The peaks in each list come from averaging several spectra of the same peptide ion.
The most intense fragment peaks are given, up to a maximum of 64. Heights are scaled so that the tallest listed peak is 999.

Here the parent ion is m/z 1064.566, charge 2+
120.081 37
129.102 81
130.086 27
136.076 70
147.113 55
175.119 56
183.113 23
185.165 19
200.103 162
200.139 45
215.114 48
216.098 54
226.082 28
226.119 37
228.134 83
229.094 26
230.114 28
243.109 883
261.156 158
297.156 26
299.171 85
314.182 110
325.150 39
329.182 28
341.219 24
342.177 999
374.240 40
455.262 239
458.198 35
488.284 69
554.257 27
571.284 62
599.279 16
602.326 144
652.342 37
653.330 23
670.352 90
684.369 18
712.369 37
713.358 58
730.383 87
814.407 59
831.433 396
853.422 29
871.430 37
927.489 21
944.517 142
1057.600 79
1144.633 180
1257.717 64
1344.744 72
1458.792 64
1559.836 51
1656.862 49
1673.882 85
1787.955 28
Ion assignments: {"y1": 147.113, "y2": 261.156, "y3": 374.240, "y4": 488.284, "y5": 602.326, "y6": 730.383, "y7": 831.433, "y8": 944.517, "y9": 1057.600, "y10": 1144.633, "y11": 1257.717, "y12": 1344.744, "y13": 1458.792, "y14": 1559.836, "y15": 1673.882, "y1-H2O": 129.102, "y1-NH3": 130.086, "y6-NH3": 713.358, "y7-NH3": 814.407, "y8-NH3": 927.489, "y15-NH3": 1656.862, "IN-CO internal": 200.139, "QN-CO internal": 215.114, "NT internal": 216.098, "IN internal": 228.134, "NN internal": 229.094, "TQ internal": 230.114, "QN internal": 243.109, "INT internal": 329.182, "NNI internal": 342.177, "TQNN internal": 458.198}
Match: [+42.0106]-AQ[+0.9840]VINTNSLSLITQNNINK (near certain, 99%)
Calculated mass: 2127.1172 Da; Matched intensity: 76%; Backbone bonds with an ion: 15 of 18; Protein match: Flagellin (fliC, P04949); Species: Escherichia coli; Residues the ladder does not order: A1-I4

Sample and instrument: Species of origin: Escherichia coli. The peptide ions were fragmented by HCD.